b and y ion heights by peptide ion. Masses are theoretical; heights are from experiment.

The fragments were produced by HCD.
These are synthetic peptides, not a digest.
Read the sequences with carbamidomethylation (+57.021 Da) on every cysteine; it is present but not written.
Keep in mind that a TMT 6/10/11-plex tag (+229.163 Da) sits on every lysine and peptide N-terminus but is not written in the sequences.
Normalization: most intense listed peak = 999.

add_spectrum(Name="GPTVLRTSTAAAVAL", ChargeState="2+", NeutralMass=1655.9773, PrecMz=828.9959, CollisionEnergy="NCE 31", peak_list={132.102: (30, "y1"), 203.139: (90, "y2"), 287.192: (80, "b1"), 302.207: (20, "y3"), 485.292: (10, "b3"), 571.840: (20, "b9²⁺"), 584.361: (30, "b4"), 607.359: (70, "b10²⁺"), 616.366: (10, "y7"), 642.877: (280, "b11²⁺"), 678.396: (919, "b12²⁺"), 697.445: (30, "b5"), 727.930: (999, "b13²⁺"), 763.449: (669, "b14²⁺"), 960.547: (10, "y10"), 1073.631: (20, "y11"), 1213.710: (20, "b10"), 1284.747: (20, "b11"), 1355.784: (70, "b12"), 1370.800: (40, "y14"), 1454.853: (30, "b13")})

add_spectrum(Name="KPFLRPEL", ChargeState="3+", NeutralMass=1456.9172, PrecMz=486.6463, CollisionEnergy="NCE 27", peak_list={132.102: (40, "y1"), 294.218: (999, "b1²⁺"), 358.197: (140, "y3"), 387.729: (50, "y6²⁺"), 416.278: (70, "b3²⁺"), 436.255: (709, "y7²⁺"), 472.820: (80, "b4²⁺"), 514.298: (30, "y4"), 550.871: (100, "b5²⁺"), 587.428: (40, "b1"), 774.451: (50, "y6"), 871.504: (430, "y7")})

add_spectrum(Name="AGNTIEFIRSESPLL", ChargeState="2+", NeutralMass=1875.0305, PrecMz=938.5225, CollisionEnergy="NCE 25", peak_list={245.186: (78, "y2"), 301.207: (705, "b1"), 342.239: (725, "y3"), 358.229: (176, "b2"), 429.271: (215, "y4"), 472.272: (294, "b3"), 573.319: (294, "b4"), 616.353: (372, "b9²⁺"), 659.869: (118, "b10²⁺"), 686.403: (372, "b5"), 724.391: (999, "b11²⁺"), 767.907: (568, "b12²⁺"), 801.446: (235, "y7"), 815.446: (607, "b6"), 816.433: (255, "b13²⁺"), 914.531: (118, "y8"), 1061.599: (353, "y9"), 1075.599: (196, "b8"), 1303.726: (176, "y11"), 1518.816: (157, "y13"), 1534.806: (78, "b12"), 1575.838: (157, "y14")})

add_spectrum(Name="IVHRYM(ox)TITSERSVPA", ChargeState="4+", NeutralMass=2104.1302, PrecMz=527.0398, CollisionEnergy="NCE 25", peak_list={187.108: (271, "y2"), 382.881: (22, "b7³⁺"), 420.576: (22, "b8³⁺"), 454.258: (33, "b9³⁺"), 573.818: (43, "b7²⁺"), 607.328: (65, "b13³⁺"), 630.360: (65, "b8²⁺"), 640.351: (999, "b14³⁺"), 745.384: (43, "y7"), 846.432: (65, "y8")})

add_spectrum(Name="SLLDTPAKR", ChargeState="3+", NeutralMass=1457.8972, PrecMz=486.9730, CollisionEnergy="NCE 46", peak_list={175.119: (819, "y1"), 266.692: (30, "y2²⁺"), 317.202: (759, "b1"), 350.737: (220, "y4²⁺"), 401.261: (519, "y5²⁺"), 430.286: (909, "b2"), 543.370: (559, "b3"), 571.858: (40, "y8²⁺"), 658.397: (999, "b4"), 700.467: (120, "y4"), 759.445: (130, "b5"), 801.514: (100, "y5"), 856.498: (40, "b6"), 916.541: (50, "y6"), 1029.625: (30, "y7")})

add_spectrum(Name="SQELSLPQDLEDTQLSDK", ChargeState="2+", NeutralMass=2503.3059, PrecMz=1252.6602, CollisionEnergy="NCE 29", peak_list={317.202: (60, "b1"), 376.276: (519, "y1"), 445.261: (80, "b2"), 491.303: (90, "y2"), 574.303: (260, "b3"), 578.335: (180, "y3"), 687.387: (300, "b4"), 691.419: (120, "y4"), 774.419: (589, "b5"), 809.412: (20, "y12²⁺"), 819.477: (70, "y5"), 887.504: (999, "b6"), 920.525: (380, "y6"), 984.556: (20, "b7"), 1035.552: (130, "y7"), 1112.615: (60, "b8"), 1164.595: (100, "y8"), 1227.642: (280, "b9"), 1277.679: (320, "y9"), 1340.726: (50, "b10"), 1392.706: (90, "y10"), 1469.769: (80, "b11"), 1520.764: (30, "y11"), 1584.795: (160, "b12"), 1617.817: (889, "y12"), 1685.843: (20, "b13"), 1730.901: (90, "y13"), 1813.902: (30, "b14"), 1817.933: (120, "y14"), 1926.986: (30, "b15"), 1931.017: (40, "y15")})

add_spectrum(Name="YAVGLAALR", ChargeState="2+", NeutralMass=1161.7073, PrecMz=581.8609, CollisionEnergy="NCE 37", peak_list={175.119: (909, "y1"), 288.203: (60, "y2"), 359.240: (60, "y3"), 393.234: (450, "b1"), 430.277: (80, "y4"), 464.271: (440, "b2"), 543.361: (40, "y5"), 563.339: (350, "b3"), 600.383: (360, "y6"), 620.361: (839, "b4"), 699.451: (330, "y7"), 733.445: (899, "b5"), 770.488: (819, "y8"), 804.482: (999, "b6"), 875.519: (959, "b7")})

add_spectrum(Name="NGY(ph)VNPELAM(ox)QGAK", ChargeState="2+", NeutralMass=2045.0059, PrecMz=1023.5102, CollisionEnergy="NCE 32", peak_list={344.213: (410, "b1"), 376.276: (549, "y1"), 401.235: (150, "b2"), 447.313: (170, "y2"), 504.334: (450, "y3"), 595.326: (30, "y9²⁺"), 632.393: (280, "y4"), 644.264: (380, "b3"), 652.348: (20, "y10²⁺"), 743.333: (340, "b4"), 779.428: (140, "y5"), 850.465: (240, "y6"), 857.376: (999, "b5"), 954.428: (40, "b6"), 963.549: (170, "y7"), 1083.471: (250, "b7"), 1092.592: (30, "y8"), 1189.645: (330, "y9"), 1196.555: (200, "b8"), 1267.592: (200, "b9"), 1303.688: (110, "y10"), 1402.756: (40, "y11"), 1414.628: (40, "b10"), 1542.686: (30, "b11"), 1670.745: (40, "b13"), 1702.807: (30, "y13")})